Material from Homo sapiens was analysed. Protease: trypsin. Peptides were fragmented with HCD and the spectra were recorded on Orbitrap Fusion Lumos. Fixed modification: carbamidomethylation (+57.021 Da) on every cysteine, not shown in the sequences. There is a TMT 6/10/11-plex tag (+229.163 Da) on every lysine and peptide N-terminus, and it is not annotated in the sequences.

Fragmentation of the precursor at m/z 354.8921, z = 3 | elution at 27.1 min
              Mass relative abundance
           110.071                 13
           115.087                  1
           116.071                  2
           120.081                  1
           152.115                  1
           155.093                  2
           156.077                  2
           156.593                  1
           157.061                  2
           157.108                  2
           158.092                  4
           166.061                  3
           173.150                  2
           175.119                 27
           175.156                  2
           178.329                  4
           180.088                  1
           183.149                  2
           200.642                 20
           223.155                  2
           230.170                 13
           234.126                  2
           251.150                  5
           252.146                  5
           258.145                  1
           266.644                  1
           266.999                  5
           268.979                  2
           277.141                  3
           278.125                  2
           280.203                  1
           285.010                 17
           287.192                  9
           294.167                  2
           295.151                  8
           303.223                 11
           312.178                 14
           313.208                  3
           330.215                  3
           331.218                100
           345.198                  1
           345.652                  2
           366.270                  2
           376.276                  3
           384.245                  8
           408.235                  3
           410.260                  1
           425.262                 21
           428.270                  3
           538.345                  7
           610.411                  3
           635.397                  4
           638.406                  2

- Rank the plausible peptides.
  1. TPPIIHR - high

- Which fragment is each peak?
  110.071 = immonium H | 156.593 = y2^2 | 157.108 = y1-H2O | 158.092 = y1-NH3 | 175.119 = y1 | 223.155 = internal IH-CO | 230.170 = whole tag | 251.150 = internal IH | 294.167 = y2-H2O | 295.151 = y2-NH3 | 303.223 = a1 | 312.178 = y2 | 331.218 = b1 | 408.235 = y3-NH3 | 410.260 = b2-H2O | 425.262 = y3 | 428.270 = b2 | 538.345 = y4 | 610.411 = a4 | 635.397 = y5 | 638.406 = b4

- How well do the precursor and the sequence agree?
  Calculated m/z: 354.8922; error: -0.4 ppm.